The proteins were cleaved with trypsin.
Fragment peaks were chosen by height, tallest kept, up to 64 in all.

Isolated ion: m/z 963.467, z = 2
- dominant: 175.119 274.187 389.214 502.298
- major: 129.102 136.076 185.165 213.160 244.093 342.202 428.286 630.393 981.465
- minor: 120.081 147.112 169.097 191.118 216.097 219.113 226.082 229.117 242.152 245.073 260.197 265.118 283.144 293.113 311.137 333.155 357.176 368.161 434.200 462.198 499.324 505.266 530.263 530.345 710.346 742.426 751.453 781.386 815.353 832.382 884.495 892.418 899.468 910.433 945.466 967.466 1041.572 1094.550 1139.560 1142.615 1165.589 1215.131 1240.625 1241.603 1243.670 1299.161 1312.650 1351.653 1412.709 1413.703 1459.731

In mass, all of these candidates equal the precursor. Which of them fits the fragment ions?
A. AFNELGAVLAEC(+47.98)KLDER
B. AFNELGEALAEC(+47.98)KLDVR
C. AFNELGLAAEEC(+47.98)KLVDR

B, sequence AFNELGEALAEC(+47.98)KLDVR. Matched b and y ions by option: 5 for A, 16 for B and 10 for C.

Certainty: 0.90
Fragment assignments: 175.12 -> y1; 274.19 -> y2; 389.21 -> y3; 502.30 -> y4; 630.39 -> y5; 781.39 -> y6; 910.43 -> y7; 981.47 -> y8; 1094.55 -> y9; 1165.59 -> y10; 1351.65 -> y12; 219.11 -> b2; 333.16 -> b3; 462.20 -> b4; 832.38 -> b8; 945.47 -> b9; 892.42 -> y7-18; 815.35 -> b8-17; 191.12 -> a2; 434.20 -> a4; 216.10 -> int. NE-28; 226.08 -> int. NE-18; 229.12 -> int. LD; 244.09 -> int. NE; 357.18 -> int. NEL; 120.08 -> immonium F